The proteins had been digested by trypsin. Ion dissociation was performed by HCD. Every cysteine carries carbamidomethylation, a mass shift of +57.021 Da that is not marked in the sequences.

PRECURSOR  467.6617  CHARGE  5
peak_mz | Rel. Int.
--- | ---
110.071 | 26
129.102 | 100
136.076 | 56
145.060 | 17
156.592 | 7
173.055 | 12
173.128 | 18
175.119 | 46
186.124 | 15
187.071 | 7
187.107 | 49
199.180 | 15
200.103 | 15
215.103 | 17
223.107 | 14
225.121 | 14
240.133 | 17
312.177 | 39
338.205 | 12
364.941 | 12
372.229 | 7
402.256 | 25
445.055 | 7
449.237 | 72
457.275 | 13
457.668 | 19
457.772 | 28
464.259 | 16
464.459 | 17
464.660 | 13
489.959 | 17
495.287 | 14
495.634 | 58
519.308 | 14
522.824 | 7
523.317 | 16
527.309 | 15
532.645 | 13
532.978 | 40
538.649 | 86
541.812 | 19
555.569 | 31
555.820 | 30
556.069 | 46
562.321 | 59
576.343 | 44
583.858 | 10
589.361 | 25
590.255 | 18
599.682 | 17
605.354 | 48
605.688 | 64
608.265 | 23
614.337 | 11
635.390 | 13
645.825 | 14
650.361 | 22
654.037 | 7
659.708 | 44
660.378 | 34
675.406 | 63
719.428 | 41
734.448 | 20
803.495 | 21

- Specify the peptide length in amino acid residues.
  Peptide length = 20 residues.

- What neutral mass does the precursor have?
  Computed: 2333.272 Da. Method: (m/z − 1.00728) × 5.

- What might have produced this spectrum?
  * DGGKYSLEQRGVLQKLIHHR 0.99

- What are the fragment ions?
  538.649 = y13+++ | 449.237 = y3 | 605.688 = y15+++ 13C | 675.406 = y5 | 562.321 = y4 | 495.634 = y12+++ | 136.076 = immonium Y | 605.354 = y15+++ | 175.119 = y1 | 659.708 = y16+++ | 576.343 = y14+++ | 312.177 = y2 | 457.772 = y7-NH3++ | 110.071 = immonium H | 402.256 = y6++ | 608.265 = b6 | 803.495 = y6 | 590.255 = b6-H2O | 145.060 = a2 | 464.459 = p-NH3^5 13C | 464.259 = p-NH3^5 | 186.124 = GK internal | 645.825 = b12++ | 225.121 = y3++ | 464.660 = p-NH3^5 13C2 | 338.205 = y5++ | 173.055 = b2 | 156.592 = y2++ | 522.824 = y8++

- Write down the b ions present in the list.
  b2, b6 and b12.

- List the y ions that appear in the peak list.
  y1, y2, y3, y4, y5, y6, y8, y12, y13, y14, y15 and y16.

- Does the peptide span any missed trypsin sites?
  The missed-cleavage count is 3, with no cut after K4, R10 and K15.